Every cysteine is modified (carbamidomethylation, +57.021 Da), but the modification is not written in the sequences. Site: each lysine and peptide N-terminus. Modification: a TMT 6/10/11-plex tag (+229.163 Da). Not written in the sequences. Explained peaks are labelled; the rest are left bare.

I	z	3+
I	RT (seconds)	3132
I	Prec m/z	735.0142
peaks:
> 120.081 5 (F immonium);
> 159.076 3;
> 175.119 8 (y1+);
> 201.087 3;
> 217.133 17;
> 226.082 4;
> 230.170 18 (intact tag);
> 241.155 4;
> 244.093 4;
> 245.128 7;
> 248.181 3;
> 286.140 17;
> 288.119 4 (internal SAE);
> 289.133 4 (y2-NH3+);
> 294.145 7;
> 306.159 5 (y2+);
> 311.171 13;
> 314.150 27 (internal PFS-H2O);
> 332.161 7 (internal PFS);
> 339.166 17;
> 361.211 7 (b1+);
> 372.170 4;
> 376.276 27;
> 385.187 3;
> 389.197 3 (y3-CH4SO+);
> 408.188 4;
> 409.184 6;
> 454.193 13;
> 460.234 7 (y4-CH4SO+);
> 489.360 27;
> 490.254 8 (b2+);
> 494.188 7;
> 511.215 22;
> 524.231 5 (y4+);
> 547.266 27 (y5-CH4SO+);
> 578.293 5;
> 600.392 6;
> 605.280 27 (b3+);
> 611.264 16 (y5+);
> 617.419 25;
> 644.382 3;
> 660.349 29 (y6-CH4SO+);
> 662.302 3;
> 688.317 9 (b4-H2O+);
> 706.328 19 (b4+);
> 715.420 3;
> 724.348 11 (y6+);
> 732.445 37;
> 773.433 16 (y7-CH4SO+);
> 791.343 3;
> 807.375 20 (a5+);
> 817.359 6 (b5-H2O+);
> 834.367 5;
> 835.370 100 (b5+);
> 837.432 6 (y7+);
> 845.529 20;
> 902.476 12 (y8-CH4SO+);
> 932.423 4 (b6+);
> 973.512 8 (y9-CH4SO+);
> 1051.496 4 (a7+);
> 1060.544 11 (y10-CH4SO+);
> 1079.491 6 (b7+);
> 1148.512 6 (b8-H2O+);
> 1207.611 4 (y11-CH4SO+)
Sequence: MEDTEPFSAELLSAM[+15.9949]MR (confidence 98%)
Molecular formula: C90[13C]4H152N21[15N]O32S3
Theoretical neutral mass: 2202.0210 Da
Bonds covered: 13 of 16
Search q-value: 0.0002
Organism: Rattus norvegicus
Neutral mass: 2202.021 Da
Stretches of unproven order: S8-E10, A14-M15

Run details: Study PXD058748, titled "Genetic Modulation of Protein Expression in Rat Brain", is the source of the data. Sample organism: Rattus norvegicus. The digestion used trypsin. Mass spectrometer Orbitrap Fusion, fragmentation HCD.